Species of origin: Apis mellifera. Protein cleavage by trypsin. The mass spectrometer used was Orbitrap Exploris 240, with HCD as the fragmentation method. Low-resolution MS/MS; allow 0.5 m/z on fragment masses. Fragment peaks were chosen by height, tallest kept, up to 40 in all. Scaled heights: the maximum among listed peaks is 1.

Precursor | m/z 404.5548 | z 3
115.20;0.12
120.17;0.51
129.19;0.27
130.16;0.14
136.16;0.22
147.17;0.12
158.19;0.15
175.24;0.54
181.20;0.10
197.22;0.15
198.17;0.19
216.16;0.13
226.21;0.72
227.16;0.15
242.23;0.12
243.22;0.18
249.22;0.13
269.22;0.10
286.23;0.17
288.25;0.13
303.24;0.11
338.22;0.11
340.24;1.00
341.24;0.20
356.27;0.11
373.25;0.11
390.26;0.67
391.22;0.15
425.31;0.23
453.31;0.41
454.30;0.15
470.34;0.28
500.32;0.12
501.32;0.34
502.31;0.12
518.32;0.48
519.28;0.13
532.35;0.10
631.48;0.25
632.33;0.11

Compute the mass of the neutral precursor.
Using (m/z − 1.00728) × 3, the mass is 1210.643 Da.

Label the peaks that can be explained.
ion	m/z
y1 +R	175.24
y2 +Q	303.24
y3 +S	390.26
y4 +Q	518.32
y5 +L	631.48
b2 +PQ	226.21
b3 +N	340.24
b4 +L	453.31
y1-NH3	158.19
y2-NH3	286.23
y3-NH3	373.25
y4-H2O	500.32
y4-NH3	501.32
a2	198.17
a4	425.31
y3 13C	391.22
b4 13C	454.30
y4-NH3 13C	502.31
y4 13C	519.28
y5 13C	632.33

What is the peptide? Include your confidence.
PQNLQLQSQR - 99%